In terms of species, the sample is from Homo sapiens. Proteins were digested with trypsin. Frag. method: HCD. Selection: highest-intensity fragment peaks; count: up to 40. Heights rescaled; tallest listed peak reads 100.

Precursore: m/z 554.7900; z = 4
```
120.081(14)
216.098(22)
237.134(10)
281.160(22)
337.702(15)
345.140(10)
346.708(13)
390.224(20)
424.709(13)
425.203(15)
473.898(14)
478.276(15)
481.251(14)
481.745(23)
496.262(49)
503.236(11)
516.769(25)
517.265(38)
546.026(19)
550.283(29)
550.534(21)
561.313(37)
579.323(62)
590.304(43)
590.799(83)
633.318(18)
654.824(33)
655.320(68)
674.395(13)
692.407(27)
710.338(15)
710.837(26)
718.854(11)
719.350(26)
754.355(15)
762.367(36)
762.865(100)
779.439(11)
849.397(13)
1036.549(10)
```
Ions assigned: {"y4": 496.262, "y5 +H": 633.318, "y7++ +SQ": 424.709, "y8++ +L": 481.251, "y9++ +A": 516.769, "y10++ +F": 590.304, "y11++ +E": 654.824, "y12++ +Q": 718.854, "y13++ +S": 762.367, "b2 +HV": 237.134, "b4 +IQ": 478.276, "b5 +T": 579.323, "b6 +L": 692.407, "b6++": 346.708, "b7 +S": 779.439, "b7++": 390.224, "b9 +QE": 1036.549, "y12-NH3++": 710.338, "b5-H2O": 561.313, "b5-H2O++": 281.160, "b6-H2O": 674.395, "b6-H2O++": 337.702, "p-NH3++++": 550.283, "internal SQ": 216.098, "internal SQE": 345.140, "F immonium": 120.081, "p-NH3++++ isotope": 550.534, "y11++ isotope": 655.320, "y12-NH3++ isotope": 710.837, "y12++ isotope": 719.350, "y13++ isotope": 762.865}
Candidate: HVIQTLSQEFALSQHPHSR at M+1
Conf.: 65%
Lower-ranked matches: HVIQTLSQEFALSQ[+0.9840]HPHSR [20%]
Deamidation and a 13C precursor both add about 1 Da.
Organism: Homo sapiens